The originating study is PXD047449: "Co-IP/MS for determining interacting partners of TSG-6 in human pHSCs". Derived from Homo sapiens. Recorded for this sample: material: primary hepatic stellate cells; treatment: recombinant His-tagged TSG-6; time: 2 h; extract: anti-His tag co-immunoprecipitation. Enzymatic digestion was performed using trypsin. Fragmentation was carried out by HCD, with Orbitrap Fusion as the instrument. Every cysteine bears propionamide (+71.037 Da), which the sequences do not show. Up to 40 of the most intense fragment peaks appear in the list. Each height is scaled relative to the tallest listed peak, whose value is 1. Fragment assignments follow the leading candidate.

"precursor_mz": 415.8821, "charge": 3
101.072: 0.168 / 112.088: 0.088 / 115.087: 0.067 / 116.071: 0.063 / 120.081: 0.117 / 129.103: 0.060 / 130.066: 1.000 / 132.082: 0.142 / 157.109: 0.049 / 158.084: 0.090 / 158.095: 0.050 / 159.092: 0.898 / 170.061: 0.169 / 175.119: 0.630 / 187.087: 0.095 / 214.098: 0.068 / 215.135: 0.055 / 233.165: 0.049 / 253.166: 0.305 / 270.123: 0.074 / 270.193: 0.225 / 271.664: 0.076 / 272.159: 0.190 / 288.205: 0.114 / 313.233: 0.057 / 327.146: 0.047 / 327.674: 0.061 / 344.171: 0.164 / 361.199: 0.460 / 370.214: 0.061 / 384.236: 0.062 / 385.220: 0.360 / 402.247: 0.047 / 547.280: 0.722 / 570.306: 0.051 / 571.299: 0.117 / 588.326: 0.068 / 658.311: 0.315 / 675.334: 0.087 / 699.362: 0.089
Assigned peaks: immonium Q 101.072 | immonium R-NH3 112.088 | y1-H2O 157.109 | y1-NH3 158.095 | immonium W 159.092 | y1 175.119 | b2-NH3 253.166 | b2 270.193 | y2-NH3 344.171 | y2 361.199 | b3 385.220 | y3 547.280 | b4 571.299 | y4-NH3 658.311 | y4 675.334 | b5 699.362
Candidates, best first:
1) LRN(+0.98)WQWWR (confident, 98%)
Chemical formula: C60H80N18O12
Error: +3.3 ppm
Explained intensity: 62%
Cleavages seen: 6 of 7
Neutral mass: 1244.624 Da